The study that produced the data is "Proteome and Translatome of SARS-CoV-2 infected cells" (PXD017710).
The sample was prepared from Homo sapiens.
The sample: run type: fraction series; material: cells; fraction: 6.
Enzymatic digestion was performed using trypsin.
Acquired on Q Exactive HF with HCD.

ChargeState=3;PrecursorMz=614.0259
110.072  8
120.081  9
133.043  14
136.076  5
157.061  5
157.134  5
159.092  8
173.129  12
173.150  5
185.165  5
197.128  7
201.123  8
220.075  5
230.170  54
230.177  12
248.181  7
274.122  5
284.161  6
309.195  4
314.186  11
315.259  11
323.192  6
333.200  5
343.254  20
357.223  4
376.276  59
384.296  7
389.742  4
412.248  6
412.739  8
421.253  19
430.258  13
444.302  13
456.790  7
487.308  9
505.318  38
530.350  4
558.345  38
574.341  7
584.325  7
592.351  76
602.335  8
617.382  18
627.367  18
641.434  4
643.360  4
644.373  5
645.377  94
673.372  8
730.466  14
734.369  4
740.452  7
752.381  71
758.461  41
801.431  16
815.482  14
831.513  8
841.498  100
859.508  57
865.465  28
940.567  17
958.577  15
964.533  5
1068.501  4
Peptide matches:
#1 [TMT6plex]-IHHLETRPAQRPR: 45%
Neutral mass: 1839.056 Da
Labelled peaks: 110.072 = immonium H, 309.195 = b3++, 314.186 = y5++, 315.259 = a1, 343.254 = b1, 421.253 = b5-H2O++, 430.258 = b5++, 617.382 = b3, 627.367 = y5, 730.466 = b4, 831.513 = a5, 841.498 = b5-H2O, 859.508 = b5, 964.533 = y8-NH3